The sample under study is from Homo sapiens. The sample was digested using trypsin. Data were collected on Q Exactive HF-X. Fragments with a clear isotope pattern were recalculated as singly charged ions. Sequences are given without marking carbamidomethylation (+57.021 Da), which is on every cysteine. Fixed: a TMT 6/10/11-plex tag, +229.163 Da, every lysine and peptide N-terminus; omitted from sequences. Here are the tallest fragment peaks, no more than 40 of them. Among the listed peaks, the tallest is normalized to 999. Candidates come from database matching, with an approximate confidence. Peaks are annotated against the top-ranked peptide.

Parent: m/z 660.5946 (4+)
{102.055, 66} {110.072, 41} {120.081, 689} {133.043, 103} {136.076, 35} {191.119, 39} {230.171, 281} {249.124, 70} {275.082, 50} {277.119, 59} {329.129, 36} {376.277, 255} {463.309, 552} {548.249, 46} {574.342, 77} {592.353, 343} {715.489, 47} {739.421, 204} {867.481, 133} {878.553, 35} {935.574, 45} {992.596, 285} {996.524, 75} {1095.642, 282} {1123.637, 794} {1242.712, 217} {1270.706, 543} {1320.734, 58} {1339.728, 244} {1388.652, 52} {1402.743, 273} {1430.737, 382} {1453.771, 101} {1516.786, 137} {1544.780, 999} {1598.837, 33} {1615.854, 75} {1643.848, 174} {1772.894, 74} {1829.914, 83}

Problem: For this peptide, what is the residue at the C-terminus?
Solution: K, lysine.

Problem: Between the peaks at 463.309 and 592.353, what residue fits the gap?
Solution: A difference of 129.044 is observed; it matches glutamate (E), residue mass 129.043.

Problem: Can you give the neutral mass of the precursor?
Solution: That works out to 2638.349 Da: (m/z − 1.00728) × 4.

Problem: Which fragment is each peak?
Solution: b9 = 1544.780 | b6 = 1123.637 | F immonium = 120.081 | y2 = 463.309 | b7 = 1270.706 | b8 = 1430.737 | y3 = 592.353 | b5 = 992.596 | a6 = 1095.642 | whole tag = 230.171 | a8 = 1402.743 | y1 = 376.277 | a7 = 1242.712 | y4 = 739.421 | b10 = 1643.848 | a9 = 1516.786 | y6 = 867.481 | C(cam) immonium = 133.043 | b12 = 1829.914 | y3-H2O = 574.342 | y7 = 996.524 | a10 = 1615.854 | b11 = 1772.894 | internal FE-CO = 249.124 | E immonium = 102.055 | internal FE = 277.119 | internal CN = 275.082 | b2 = 715.489 | b4 = 935.574 | Y immonium = 136.076 | b3 = 878.553

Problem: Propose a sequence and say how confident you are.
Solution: QKYGGMFCNVEGAFESK
Confidence in the match: 99%

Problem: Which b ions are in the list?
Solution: b2, b3, b4, b5, b6, b7, b8, b9, b10, b11 and b12.

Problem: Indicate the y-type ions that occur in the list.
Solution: y1, y2, y3, y4, y6 and y7.

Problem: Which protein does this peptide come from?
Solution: Isoform LCRMP-4 of Dihydropyrimidinase-related protein 3 (DPYSL3, Q14195-2), residues 32 to 48.